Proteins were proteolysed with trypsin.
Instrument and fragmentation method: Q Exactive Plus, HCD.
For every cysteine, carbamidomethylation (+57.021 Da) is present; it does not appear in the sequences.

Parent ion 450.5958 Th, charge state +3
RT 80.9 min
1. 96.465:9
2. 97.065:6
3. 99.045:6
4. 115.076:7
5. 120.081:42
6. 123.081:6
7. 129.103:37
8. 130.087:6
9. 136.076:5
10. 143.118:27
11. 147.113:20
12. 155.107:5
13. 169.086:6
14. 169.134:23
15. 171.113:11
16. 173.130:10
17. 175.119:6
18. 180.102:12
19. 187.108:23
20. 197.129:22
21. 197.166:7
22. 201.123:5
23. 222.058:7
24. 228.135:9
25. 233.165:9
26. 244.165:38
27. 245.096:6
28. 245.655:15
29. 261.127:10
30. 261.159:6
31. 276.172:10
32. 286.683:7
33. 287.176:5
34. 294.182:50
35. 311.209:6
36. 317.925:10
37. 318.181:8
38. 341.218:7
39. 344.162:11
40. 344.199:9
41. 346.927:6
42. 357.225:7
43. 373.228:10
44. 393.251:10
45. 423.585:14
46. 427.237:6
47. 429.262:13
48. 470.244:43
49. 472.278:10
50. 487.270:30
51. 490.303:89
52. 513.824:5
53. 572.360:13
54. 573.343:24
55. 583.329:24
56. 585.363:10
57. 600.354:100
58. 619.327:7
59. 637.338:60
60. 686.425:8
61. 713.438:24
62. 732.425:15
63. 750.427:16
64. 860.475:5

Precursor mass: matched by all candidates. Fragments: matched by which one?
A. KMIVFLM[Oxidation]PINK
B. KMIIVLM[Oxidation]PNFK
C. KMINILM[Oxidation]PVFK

C. b and y ions matched in the spectrum: 3 for A, 3 for B and 14 for C.

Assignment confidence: 0.99
What each peak is:
mz,ion
120.081,immonium F
129.103,y1-H2O
130.087,y1-NH3
147.113,y1
197.129,y3++
228.135,IN internal
245.096,M[Oxidation]P internal
245.655,y4++
261.127,LM[Oxidation] internal
276.172,y2-H2O
294.182,y2
341.218,INI internal
344.162,M[Oxidation]PV internal
344.199,PVF internal
357.225,b6++
373.228,b3
393.251,y3
429.262,precursor-CH4SO+++
470.244,b4-NH3
487.270,b4
490.303,y4
572.360,a5
573.343,y5-CH4SO
583.329,b5-NH3
600.354,b5
637.338,y5
686.425,y6-CH4SO
713.438,b6
750.427,y6
860.475,b7